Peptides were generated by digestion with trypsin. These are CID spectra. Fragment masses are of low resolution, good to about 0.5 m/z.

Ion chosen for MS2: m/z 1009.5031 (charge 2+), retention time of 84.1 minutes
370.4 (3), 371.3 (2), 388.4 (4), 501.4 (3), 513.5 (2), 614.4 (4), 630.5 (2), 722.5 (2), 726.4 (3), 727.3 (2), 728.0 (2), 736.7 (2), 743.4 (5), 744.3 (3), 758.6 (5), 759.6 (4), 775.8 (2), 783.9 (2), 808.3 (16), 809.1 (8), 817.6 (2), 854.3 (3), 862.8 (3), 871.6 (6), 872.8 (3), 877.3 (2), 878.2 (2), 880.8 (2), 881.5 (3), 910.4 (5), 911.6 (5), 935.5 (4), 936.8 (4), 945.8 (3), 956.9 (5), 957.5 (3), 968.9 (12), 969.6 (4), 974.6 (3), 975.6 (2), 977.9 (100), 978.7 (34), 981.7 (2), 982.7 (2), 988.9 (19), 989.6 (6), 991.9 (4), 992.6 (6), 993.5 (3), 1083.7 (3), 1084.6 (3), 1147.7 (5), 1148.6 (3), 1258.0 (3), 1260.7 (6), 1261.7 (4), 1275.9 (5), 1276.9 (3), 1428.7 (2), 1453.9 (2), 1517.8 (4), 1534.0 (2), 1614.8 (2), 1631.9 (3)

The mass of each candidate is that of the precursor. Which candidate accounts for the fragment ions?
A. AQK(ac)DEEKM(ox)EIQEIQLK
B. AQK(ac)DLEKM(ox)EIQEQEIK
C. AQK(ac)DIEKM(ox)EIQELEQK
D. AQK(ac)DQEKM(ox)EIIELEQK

A; AQK(ac)DEEKM(ox)EIQEIQLK.

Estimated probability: 0.85
What each peak is:
mz,ion
388.4,y3
630.5,y5
758.6,y6
1275.9,y10
1534.0,y12
614.4,b5
743.4,b6
1260.7,b10
1517.8,b12
1631.9,y13-NH3
726.4,b6-NH3
744.3,b6 M+1
1261.7,b10 M+1
1276.9,y10 M+1